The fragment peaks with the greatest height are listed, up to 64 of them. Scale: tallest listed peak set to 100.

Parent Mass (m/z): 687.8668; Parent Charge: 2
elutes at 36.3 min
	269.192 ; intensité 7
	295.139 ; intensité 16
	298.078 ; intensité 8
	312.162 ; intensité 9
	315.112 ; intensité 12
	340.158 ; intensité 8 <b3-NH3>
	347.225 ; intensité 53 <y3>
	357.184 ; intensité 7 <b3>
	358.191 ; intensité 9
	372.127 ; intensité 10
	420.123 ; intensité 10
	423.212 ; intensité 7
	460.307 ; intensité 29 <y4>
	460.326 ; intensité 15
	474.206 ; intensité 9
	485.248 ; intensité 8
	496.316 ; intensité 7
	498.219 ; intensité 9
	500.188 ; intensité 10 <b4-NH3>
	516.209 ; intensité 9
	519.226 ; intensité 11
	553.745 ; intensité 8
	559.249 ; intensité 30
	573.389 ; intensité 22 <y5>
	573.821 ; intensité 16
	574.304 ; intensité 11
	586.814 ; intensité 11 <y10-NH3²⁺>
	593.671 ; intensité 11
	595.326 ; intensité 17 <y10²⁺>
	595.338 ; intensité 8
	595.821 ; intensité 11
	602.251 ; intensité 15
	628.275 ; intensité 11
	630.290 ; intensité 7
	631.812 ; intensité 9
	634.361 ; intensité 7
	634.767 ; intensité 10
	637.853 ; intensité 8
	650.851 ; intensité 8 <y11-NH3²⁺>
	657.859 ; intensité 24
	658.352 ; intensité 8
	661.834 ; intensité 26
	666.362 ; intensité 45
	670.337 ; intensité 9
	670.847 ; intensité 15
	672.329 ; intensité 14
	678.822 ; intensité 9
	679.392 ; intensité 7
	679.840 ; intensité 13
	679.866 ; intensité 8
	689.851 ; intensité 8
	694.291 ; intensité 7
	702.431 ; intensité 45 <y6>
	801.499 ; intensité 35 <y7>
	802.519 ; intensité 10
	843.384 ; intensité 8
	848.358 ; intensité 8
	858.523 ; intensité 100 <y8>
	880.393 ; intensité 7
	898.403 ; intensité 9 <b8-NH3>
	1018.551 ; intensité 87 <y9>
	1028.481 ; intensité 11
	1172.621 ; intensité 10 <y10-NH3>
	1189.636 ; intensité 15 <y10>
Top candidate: GQK(+43.01)C(+57.02)GVEIISLK, fairly high
Mods: carbamylation on K3 and carbamidomethylation on C4; Chemical formula: C58H103N17O19S; Calculated monoisotopic mass: 1373.7337 Da; Residues whose order the peaks leave open: G1-Q2, S10-K12

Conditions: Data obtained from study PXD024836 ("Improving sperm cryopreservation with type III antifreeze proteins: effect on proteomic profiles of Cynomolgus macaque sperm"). The sample: organism: Macaca fascicularis; material: sperm. The digest was prepared with trypsin. Analysis was carried out on timsTOF Pro.